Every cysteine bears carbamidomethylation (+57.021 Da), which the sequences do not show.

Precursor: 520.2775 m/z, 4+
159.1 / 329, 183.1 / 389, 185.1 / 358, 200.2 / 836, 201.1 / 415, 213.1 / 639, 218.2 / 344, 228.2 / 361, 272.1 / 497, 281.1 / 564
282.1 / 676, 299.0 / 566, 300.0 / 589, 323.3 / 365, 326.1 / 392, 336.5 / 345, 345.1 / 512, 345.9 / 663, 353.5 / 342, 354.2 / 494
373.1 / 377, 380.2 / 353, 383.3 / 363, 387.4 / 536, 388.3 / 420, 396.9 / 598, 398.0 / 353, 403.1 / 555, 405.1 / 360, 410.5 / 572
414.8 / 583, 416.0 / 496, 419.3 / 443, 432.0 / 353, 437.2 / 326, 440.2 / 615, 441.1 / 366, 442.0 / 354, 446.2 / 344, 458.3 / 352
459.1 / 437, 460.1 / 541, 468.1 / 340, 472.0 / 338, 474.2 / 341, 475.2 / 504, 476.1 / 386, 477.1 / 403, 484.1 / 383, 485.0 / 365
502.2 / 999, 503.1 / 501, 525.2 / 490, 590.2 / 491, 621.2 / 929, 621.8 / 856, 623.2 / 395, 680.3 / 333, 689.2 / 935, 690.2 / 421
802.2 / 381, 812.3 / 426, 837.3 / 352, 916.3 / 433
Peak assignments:
y2 218.2
y4 475.2
b9^2 525.2
y5 590.2
y11^2 or b16^3 621.2
b5 623.2
y6 689.2
y6 isotope 690.2
y7 or b14^2 802.2
b7 837.3
y8 916.3
Likeliest peptide: HKENNTLPDLNIVDKEAK 0.99
Mods: none | Calculated mass: 2077.0804 Da | Precursor mass error: +0.2 ppm | Intensity explained: 19% | Backbone bonds with an ion: 8 of 17 | From protein: Fam-b protein (PBANKA_1400400, A0A509AYR9) | Position in protein: 95-112 | Taxon: Plasmodium berghei

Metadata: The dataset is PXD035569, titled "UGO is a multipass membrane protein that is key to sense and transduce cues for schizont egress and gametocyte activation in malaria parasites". Source species: Plasmodium berghei ANKA. The study examines how the guanylyl cyclase GCα is regulated in Plasmodium berghei, identifying membrane cofactors UGO and SLF needed for schizont egress and gametocyte stimulation. Co-immunoprecipitations from purified gametocytes were analysed by mass spectrometry to find GCα interaction partners. The sample: strain: ANKA; material: purified gametocytes; extract: co-immunoprecipitation, on-bead trypsin digest. Digestion enzyme: trypsin. The measurements were made on Orbitrap Fusion Lumos. Fragment masses are of low resolution, good to about 0.5 m/z.